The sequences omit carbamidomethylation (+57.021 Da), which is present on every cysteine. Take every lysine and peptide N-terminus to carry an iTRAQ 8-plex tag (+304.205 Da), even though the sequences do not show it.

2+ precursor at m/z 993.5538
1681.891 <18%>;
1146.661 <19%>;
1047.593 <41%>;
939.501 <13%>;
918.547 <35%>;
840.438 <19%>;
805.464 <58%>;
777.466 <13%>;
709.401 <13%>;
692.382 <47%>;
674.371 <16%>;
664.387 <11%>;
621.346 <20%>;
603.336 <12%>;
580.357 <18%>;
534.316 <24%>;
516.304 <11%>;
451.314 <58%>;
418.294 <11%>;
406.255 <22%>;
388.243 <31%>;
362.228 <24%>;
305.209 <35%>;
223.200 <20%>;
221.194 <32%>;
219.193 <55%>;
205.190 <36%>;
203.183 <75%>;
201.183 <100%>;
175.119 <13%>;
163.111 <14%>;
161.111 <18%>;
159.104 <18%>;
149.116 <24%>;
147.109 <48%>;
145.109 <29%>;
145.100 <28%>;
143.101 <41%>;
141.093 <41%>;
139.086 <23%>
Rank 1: TQSALLEVMEEK (0.99)
Mods: only the fixed ones | Monoisotopic mass: 1985.0965 Da | Mass error: -1.7 ppm | Explained intensity: 41% | Cleavages seen: 11 of 11 | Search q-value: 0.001 | Source protein: Magnesium chelatase (MAE_36700, B0JNR2) | Position in protein: 112-123 | Protein's organism: Microcystis aeruginosa
Interpreted peaks: y1 +K 451.314, y2 +E 580.357, y3 +E 709.401, y4 +M 840.438, y5 +V 939.501, b1 +T 406.255, b2 +Q 534.316, b3 +S 621.346, b4 +A 692.382, b5 +L 805.464, b6 +L 918.547, b7 +E 1047.593, b8 +V 1146.661, b2-H2O 516.304, b3-H2O 603.336, b4-H2O 674.371, a4 664.387, a5 777.466, whole tag 305.209

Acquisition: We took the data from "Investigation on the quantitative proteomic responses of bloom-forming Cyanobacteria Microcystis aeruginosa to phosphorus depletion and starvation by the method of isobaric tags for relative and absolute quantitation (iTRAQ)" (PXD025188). The sample originates from Microcystis aeruginosa. Sample conditions: strain: FACHB-905; material: cells; medium: BG-11 with varied phosphorus; time: 7 days; mixed conditions: phosphorus 5.4 mg/L (2 replicates), 0.054 mg/L (3 replicates), 0 mg/L (3 replicates); fraction: SCX fraction 6. Protease for the digest: trypsin. Acquired on Q Exactive HF with HCD.